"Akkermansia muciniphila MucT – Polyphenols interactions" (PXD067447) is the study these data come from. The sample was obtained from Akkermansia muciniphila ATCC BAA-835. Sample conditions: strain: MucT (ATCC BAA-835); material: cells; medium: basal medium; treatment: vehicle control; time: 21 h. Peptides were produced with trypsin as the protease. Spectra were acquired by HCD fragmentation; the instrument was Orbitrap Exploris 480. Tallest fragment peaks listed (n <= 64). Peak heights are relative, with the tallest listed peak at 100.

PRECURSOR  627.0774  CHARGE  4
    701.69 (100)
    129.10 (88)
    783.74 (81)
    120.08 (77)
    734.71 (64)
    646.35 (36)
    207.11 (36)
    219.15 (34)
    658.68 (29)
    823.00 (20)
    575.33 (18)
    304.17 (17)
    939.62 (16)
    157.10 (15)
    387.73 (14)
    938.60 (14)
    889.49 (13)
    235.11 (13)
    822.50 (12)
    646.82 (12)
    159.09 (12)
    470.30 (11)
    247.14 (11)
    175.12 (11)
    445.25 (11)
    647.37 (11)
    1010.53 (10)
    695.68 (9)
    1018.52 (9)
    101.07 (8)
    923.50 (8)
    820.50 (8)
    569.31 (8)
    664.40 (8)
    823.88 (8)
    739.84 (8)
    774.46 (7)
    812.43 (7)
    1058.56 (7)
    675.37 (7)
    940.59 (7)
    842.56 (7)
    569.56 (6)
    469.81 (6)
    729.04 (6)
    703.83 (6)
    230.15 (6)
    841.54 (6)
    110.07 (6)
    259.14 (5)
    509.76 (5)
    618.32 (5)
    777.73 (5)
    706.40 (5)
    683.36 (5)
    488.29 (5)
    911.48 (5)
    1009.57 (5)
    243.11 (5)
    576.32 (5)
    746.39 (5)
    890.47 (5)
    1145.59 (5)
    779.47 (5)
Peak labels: 101.07 imm Q; 120.08 imm F; 129.10 a2; 157.10 b2; 159.09 imm W; 175.12 y1; 219.15 VF-28 internal; 247.14 VF internal; 304.17 b3; 387.73 y7^2; 445.25 y8^2; 488.29 y4; 509.76 y9^2; 575.33 y5; 658.68 y17^3; 701.69 y18^3; 703.83 y12^2; 734.71 y19^3; 774.46 y7; 777.73 b21^3; 783.74 y20^3; 889.49 y8; 1018.52 y9
Putative peptide: GVFVEGRLQLDSWEDKASGQKR [99%]
Mods: none
Formula: C109H173N33O35
Monoisotopic mass: 2504.2772 Da
Precursor error: +1.3 ppm
Share of listed intensity explained: 63%
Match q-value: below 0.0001
Protein match: Single-stranded DNA-binding protein (Amuc_1863, B2UN66)
Taxon: Akkermansia muciniphila
Residues whose order the peaks leave open: G1-V2, G6-L10, D11-W13, K16-A17, G19-K21